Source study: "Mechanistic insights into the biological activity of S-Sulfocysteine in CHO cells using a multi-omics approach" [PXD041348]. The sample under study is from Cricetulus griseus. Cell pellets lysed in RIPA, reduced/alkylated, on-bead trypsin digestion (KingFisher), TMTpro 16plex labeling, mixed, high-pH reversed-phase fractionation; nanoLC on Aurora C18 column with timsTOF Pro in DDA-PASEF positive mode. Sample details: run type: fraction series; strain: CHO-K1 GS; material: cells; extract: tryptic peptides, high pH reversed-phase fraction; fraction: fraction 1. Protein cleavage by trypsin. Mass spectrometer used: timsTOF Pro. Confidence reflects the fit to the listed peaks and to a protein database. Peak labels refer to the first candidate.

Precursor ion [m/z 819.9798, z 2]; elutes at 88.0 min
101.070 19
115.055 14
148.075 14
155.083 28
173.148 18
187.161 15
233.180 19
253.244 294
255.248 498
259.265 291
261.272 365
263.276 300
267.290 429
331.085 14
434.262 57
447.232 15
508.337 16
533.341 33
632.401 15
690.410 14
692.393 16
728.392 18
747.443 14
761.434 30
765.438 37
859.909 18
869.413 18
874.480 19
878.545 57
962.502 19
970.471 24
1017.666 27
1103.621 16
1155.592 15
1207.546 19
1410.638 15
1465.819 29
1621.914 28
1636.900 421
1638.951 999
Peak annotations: 508.337 = y2 +GK[TMTpro]; 765.438 = y4 +QE; 434.262 = b1 +[TMTpro]-E; 632.401 = b3 +VV; 761.434 = b4 +E; 747.443 = y4-H2O; 1638.951 = prec; 101.070 = Q immonium
Top candidate: [TMTpro]-EVVEIQEGK[TMTpro]
Confidence: 0.90
Mods: a TMTpro tag on the N-terminus and a TMTpro tag on K9
Chemical formula: C60[13C]14H125N13[15N]4O23
Precursor mass error: -2.1 ppm
Cleavages seen: 5 of 8